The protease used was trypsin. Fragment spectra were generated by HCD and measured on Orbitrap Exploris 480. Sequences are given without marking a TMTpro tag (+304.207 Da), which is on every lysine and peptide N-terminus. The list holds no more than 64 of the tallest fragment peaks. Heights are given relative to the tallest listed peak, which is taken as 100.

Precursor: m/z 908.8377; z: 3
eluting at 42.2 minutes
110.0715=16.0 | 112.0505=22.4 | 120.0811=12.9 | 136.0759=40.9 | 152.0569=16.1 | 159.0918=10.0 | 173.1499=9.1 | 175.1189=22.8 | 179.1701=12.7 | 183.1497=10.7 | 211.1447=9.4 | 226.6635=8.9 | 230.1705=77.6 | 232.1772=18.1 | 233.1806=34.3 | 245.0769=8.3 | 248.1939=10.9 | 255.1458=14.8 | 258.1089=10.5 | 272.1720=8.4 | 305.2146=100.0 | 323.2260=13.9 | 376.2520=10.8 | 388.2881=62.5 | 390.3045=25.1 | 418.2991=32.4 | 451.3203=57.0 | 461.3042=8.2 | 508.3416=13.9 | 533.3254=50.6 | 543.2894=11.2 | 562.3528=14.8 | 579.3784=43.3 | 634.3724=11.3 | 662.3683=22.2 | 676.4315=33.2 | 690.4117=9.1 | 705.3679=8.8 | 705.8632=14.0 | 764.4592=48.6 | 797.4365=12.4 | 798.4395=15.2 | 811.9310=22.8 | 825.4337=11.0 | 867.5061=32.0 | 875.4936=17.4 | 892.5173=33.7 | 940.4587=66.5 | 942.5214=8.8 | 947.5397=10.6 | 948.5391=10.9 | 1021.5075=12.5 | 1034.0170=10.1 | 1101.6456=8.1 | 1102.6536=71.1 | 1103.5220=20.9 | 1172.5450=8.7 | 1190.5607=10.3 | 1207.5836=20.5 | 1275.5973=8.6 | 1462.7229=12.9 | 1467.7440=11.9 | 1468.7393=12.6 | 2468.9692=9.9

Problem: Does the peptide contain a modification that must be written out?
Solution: No reportable modification.

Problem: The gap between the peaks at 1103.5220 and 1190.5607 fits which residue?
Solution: The peaks are 87.0387 apart, matching serine (S) with residue mass 87.0320.

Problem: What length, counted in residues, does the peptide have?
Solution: Number of residues: 15.

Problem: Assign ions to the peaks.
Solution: 451.3203: y(1); 579.3784: y(2); 764.4592: y(4); 892.5173: y(5); 1102.6536: y(7); 418.2991: b(1); 533.3254: b(2); 662.3683: b(3); 825.4337: b(4); 940.4587: b(5); 1103.5220: b(6); 1190.5607: b(7); 811.9310: b(8)++; 562.3528: y(2)-NH3; 690.4117: y(3)-NH3; 875.4936: y(5)-NH3; 1172.5450: b(7)-H2O; 390.3045: a(1); 634.3724: a(3); 797.4365: a(4); 183.1497: int(PI-CO); 211.1447: int(PI); 245.0769: int(DE); 136.0759: immonium Y; 305.2146: tag ion

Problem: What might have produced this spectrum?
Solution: IDEYDYSKPIQGQQK
Reliability: confident, 99%

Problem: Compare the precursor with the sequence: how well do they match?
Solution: The mass error is -1.4 ppm, as the calculated m/z is 908.8390.